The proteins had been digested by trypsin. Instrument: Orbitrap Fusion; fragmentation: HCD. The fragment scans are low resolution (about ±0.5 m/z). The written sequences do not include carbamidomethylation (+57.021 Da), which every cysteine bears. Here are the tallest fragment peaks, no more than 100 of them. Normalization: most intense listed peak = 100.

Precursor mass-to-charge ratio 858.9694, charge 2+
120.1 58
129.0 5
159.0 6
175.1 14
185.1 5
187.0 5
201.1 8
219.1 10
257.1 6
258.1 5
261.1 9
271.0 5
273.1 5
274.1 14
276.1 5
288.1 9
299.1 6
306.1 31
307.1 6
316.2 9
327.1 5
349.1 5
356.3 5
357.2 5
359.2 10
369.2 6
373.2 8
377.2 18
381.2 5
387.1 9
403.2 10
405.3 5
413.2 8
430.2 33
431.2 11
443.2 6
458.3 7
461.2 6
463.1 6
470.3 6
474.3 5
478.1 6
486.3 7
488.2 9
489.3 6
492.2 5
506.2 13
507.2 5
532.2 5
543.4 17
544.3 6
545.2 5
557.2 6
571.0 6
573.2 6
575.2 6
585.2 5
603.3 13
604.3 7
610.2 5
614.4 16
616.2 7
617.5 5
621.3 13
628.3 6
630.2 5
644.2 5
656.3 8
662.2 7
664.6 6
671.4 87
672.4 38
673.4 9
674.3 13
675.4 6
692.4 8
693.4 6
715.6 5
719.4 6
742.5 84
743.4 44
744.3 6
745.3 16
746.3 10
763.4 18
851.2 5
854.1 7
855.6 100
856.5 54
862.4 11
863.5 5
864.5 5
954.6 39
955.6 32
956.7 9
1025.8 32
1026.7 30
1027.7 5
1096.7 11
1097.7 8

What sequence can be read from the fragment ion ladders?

Since the precursor at m/z 858.9694 has charge 2+, its neutral mass is 1715.924 Da.

y series, reading in from the C-terminus, initial value water plus a proton (19.018):
y1 175.1: +156.1 = R
y2 274.1: +99.0 = V
y(n) 543.4: +269.3 = perhaps L/I + R (order unknown)
y(n) 614.4: +71.0 = A
y(n) 671.4: +57.0 = G
y(n) 742.5: +71.1 = A
y(n) 855.6: +113.1 = L/I
y(n) 954.6: +99.0 = V
y(n) 1025.8: +71.2 = A
y(n) 1096.7: +70.9 = A
Remaining mass between the last y ion and MH+: 620.2 = an open gap

b ions read from the N-terminal end; the starting point is a proton (1.007):
b2 159.0: +158.0 = perhaps A + S, or G + T (order unknown)
b3 306.1: +147.1 = F
b4 377.2: +71.1 = A
b5 506.2: +129.0 = E
b6 621.3: +115.1 = D
b7 692.4: +71.1 = A
b8 763.4: +71.0 = A
b9 862.4: +99.0 = V

So far the sequence reads [158.0 Da]FAEDAAVLAGA[269.3 Da]VR, with masses in place of the unread parts. L stands for leucine or isoleucine, which have the same mass.

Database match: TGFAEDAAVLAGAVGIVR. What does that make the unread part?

The gap of 158.0 is TG, calculated 158.069.
The gap of 269.3 is VGI, calculated 269.174.
The whole peptide comes to 1715.921 Da, against 1715.924 measured.

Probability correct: 98%
What each peak is:
m/z 175.1: y1
m/z 274.1: y2
m/z 543.4: y5
m/z 614.4: y6
m/z 671.4: y7
m/z 742.5: y8
m/z 855.6: y9
m/z 954.6: y10
m/z 1025.8: y11
m/z 1096.7: y12
m/z 159.0: b2
m/z 306.1: b3
m/z 377.2: b4
m/z 506.2: b5
m/z 621.3: b6
m/z 692.4: b7
m/z 763.4: b8
m/z 862.4: b9
m/z 257.1: y2-NH3
m/z 288.1: b3-H2O
m/z 359.2: b4-H2O
m/z 488.2: b5-H2O
m/z 603.3: b6-H2O
m/z 674.3: b7-H2O
m/z 745.3: b8-H2O
m/z 349.1: a4
m/z 120.1: Imm-F
m/z 507.2: b5 13C
m/z 544.3: y5 13C
m/z 604.3: b6-H2O 13C
m/z 672.4: y7 13C
m/z 675.4: b7-H2O 13C
m/z 743.4: y8 13C
m/z 746.3: b8-H2O 13C
m/z 856.5: y9 13C
m/z 863.5: b9 13C
m/z 1097.7: y12 13C